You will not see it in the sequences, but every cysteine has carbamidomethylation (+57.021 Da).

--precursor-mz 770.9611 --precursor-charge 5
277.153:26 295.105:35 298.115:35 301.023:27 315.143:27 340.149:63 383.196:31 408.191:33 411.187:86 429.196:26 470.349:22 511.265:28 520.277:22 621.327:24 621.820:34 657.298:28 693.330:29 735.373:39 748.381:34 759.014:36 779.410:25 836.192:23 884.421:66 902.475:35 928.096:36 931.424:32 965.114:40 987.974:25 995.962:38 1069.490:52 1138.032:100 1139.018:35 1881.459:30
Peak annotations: y7 (902.475), y8^2+ (520.277), y10^2+ (621.327), y12^2+ (735.373), y16^2+ (995.962), y17^2+ (1069.490), y18^2+ (1138.032), y18^3+ (759.014), b4 (429.196), b6 (657.298), y8-H2O^2+ (511.265), b3-H2O (340.149), b4-H2O (411.187), int(YL) (277.153), int(WQ) (315.143), int(MYL) (408.191)
First choice: EIDAMPVWQMYLVHFQDYDLDTTHQICRTPK (0.90)
Modified residues: only the fixed ones | Molecular formula: C172H256N44O51S3 | Calculated monoisotopic mass: 3849.7953 Da | Precursor mass error: -6.8 ppm | Order taken from the database: E1-A4, M5-P6, V7-V13, Q16-D19, L20-D21, Q25-K31

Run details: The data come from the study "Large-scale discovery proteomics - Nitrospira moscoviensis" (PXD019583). The sample under study is from Nitrospira moscoviensis. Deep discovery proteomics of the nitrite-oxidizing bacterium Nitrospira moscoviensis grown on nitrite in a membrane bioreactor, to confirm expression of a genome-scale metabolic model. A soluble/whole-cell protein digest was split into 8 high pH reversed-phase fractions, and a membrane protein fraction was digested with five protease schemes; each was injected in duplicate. Experimental condition: run type: fraction series; strain: M-1; genome: NZ_CP011801.1; material: cells; medium: NOB mineral salts medium with nitrite; setting: membrane bioreactor, steady state; extract: soluble protein fraction, high pH reversed-phase fractionated; fraction: high pH fraction 7. Proteins were digested with trypsin. Instrument | Q Exactive.